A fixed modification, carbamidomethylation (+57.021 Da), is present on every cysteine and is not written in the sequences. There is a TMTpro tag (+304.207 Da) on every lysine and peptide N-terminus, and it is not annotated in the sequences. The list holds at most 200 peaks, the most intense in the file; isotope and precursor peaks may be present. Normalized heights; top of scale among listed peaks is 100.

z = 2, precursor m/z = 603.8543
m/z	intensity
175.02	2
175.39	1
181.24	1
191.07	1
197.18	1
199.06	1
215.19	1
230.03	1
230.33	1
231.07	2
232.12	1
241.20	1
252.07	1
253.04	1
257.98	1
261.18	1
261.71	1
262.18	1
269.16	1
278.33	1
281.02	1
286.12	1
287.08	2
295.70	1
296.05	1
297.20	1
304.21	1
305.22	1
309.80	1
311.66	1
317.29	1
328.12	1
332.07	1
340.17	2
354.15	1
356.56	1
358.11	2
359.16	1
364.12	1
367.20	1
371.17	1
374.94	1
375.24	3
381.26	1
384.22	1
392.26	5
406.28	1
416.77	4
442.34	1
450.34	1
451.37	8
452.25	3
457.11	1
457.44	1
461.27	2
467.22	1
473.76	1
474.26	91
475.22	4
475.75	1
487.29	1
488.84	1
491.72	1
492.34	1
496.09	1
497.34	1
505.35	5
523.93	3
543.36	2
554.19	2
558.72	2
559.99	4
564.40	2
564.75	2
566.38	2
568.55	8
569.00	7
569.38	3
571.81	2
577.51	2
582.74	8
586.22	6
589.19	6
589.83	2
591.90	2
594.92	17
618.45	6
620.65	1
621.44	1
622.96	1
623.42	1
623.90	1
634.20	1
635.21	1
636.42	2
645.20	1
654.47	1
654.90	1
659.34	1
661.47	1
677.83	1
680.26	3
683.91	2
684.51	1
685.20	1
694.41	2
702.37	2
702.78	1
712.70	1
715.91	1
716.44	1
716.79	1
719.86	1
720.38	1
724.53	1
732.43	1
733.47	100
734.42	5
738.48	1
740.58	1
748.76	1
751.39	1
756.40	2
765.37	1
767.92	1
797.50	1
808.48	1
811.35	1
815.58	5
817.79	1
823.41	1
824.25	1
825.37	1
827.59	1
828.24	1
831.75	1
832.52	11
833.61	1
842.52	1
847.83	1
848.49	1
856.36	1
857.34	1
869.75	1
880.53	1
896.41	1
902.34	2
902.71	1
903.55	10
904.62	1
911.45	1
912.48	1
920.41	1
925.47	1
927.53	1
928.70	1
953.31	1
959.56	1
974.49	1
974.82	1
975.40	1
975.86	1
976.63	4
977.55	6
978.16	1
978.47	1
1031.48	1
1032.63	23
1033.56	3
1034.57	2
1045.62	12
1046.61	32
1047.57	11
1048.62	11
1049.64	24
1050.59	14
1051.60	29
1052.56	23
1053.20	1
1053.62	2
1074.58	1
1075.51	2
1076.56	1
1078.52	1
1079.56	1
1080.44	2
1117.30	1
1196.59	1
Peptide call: SLLDVAER, probability 99%
Modifications: only the fixed ones | Formula: C46[13C]7H92N12[15N]2O17 | Share of listed intensity explained: 47% | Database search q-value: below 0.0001 | Order taken from the database: none
Assignments: y1 (175.02), y3 (375.24), y4 (474.26), y5 (589.19), y7 (815.58), b1 (392.26), b2 (505.35), b3 (618.45), b4 (733.47), b5 (832.52), b6 (903.55), b7 (1032.63), y3-NH3 (358.11), parent-H2O++ (594.92), y3-NH3 M+1 (359.16), y4 M+1 (475.22), b4 M+1 (734.42), b5 M+1 (833.61), b6 M+1 (904.62), b7 M+1 (1033.56)

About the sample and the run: Species sampled: Streptomyces formicae. Conditions of this sample: material: whole-cell biomass; medium: SFM agar; time: 5 days growth. The digestion used trypsin. MS2 spectra: CID, acquired on Orbitrap Eclipse. MS2 resolution: low (0.5 m/z tolerance).